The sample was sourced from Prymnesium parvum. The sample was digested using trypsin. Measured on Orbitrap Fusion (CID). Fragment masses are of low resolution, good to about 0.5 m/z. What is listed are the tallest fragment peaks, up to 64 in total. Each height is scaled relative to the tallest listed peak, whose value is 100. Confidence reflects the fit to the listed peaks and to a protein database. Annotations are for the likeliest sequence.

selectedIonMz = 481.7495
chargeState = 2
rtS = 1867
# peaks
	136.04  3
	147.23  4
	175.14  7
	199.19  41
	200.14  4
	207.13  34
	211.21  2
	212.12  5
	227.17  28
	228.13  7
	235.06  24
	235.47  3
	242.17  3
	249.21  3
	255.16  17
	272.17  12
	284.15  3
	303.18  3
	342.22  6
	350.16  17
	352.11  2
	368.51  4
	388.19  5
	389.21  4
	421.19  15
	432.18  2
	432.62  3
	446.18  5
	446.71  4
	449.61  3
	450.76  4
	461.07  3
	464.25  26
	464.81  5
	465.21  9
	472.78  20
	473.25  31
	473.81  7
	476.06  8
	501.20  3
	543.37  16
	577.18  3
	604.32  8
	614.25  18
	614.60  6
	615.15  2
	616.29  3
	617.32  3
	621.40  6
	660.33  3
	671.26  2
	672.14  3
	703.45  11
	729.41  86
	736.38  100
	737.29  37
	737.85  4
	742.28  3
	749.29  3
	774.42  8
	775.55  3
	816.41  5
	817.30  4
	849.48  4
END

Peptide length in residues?
The peptide has 9 residues.

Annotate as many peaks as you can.
147.23	y1 +K
303.18	y3 +GV
621.40	y6 +C[+57.0215]SA
736.38	y7 +D
849.48	y8 +I
227.17	b2 +LI
342.22	b3 +D
660.33	b6 +C[+57.0215]SA
816.41	b8 +GV
604.32	y6-17
199.19	a2
472.78	precursor-18^2+
737.29	y7 M+1

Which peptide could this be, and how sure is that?
* LIDC[+57.0215]SAGVK	0.99

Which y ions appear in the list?
y1, y3, y6, y7 and y8.

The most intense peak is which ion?
m/z 736.38: y7, the last 7 residues (DCSAGVK), charge 1+.

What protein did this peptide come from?
RNA helicase (AB1Y20_004494, A0AB34IZE0), residues 351 to 359.